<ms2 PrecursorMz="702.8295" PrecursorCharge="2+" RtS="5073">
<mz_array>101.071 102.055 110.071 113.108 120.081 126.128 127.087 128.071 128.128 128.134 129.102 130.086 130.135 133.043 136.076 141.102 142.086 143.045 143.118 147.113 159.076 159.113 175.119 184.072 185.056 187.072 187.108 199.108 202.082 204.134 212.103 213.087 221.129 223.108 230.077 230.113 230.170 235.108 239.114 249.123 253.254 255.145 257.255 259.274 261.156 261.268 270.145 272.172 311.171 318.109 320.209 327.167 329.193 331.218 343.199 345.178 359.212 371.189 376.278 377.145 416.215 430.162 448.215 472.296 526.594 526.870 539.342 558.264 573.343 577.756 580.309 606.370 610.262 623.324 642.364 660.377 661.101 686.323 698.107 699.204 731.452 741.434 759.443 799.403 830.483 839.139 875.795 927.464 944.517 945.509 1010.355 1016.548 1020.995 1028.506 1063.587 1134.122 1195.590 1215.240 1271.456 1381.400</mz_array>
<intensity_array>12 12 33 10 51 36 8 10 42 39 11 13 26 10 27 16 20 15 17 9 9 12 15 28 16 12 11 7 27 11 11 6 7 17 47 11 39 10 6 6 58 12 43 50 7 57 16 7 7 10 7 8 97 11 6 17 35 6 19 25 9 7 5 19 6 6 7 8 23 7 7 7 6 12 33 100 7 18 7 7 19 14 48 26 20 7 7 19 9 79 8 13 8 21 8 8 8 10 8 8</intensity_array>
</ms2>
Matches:
1) NDFTQLQNDGPR (0.99)
Molecular formula: C58H89N19O22
Theoretical neutral mass: 1403.6430 Da
Precursor error: +1.1 ppm
Bonds covered: 9 of 11
From protein: Peroxidase (MGAL_10B016779, A0A8B6FX40)
Residues: 1322-1333
Organism: Mytilus galloprovincialis
Observed mass: 1403.644 Da
Residues whose order the peaks leave open: N1-D2, N8-D9
What each peak is:
| m/z | ion |
|---|---|
| 329.193 | y3 |
| 120.081 | imm(F) |
| 230.077 | b2 |
| 202.082 | a2 |
| 799.403 | y7 |
| 377.145 | b3 |
| 1028.506 | y9 |
| 927.464 | y8 |
| 686.323 | y6 |
| 175.119 | y1 |
| 101.071 | imm(Q) |
| 255.145 | y2-NH3 |
| 558.264 | y5 |
| 272.172 | y2 |

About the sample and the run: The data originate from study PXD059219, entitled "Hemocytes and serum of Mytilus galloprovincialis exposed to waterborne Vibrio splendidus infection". Organism(s): Mytilus galloprovincialis. Mediterranean mussels were challenged with waterborne Vibrio splendidus for 24 hours and hemolymph proteomes were compared with unchallenged controls. Hemocytes and serum were analysed separately, each as a TMT 10-plex of 5 control and 5 infected pools, fractionated into 8 high-pH fractions. Sample details: run type: fraction series; material: hemocytes; tmt mix: 5 control and 5 Vibrio splendidus infected pools; fraction: high pH fraction 1. Proteins were digested with trypsin. Spectra were acquired on LTQ Orbitrap Elite.